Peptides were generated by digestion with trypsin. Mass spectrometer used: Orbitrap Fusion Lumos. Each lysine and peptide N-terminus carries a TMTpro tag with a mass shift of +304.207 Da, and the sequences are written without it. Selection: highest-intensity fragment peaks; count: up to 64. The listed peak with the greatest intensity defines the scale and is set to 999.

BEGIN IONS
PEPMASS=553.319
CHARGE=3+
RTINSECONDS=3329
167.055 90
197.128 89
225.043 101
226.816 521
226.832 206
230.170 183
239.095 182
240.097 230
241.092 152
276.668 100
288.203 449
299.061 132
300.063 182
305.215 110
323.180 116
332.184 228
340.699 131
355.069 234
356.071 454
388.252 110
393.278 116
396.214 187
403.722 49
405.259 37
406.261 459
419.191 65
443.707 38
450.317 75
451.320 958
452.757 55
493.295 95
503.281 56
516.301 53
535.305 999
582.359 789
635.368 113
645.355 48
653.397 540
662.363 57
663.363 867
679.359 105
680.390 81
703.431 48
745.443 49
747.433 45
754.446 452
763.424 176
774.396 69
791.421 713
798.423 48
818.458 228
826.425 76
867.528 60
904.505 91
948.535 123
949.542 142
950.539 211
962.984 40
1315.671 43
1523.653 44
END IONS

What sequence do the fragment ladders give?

The precursor appears at m/z 553.319 with charge 3+; its neutral mass is 1656.935 Da.

The y-ion series, read from the C-terminus, with a start of 19.018 (water plus a proton):
y1 451.320: +432.302 = K(+304.21)
y2 582.359: +131.039 = M
y3 653.397: +71.038 = A
y4 754.446: +101.049 = T
y5 867.528: +113.082 = L/I
Delta (MH+ - last y): 790.41 = a stretch that the mass alone does not identify

Stepping through the b ions from the N-terminus, beginning from a proton (1.007):
b1 406.261: +405.254 = T with the terminal +304.21
b2 535.305: +129.044 = E
b3 663.363: +128.058 = Q
b4 791.421: +128.058 = Q
b5 904.505: +113.084 = L/I

matched_peptide = TEQQLTAMK; calculated_mass = 1656.937 Da. Note that the steps do not separate L from I.

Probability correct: 99%
What each peak is: 535.31 = b2, 451.32 = y1, 663.36 = b3, 582.36 = y2, 791.42 = b4, 653.40 = y3, 406.26 = b1, 754.45 = y4, 763.42 = a4, 635.37 = a3, 305.22 = cleaved tag, 904.51 = b5, 774.40 = b4-NH3, 867.53 = y5, 645.36 = b3-H2O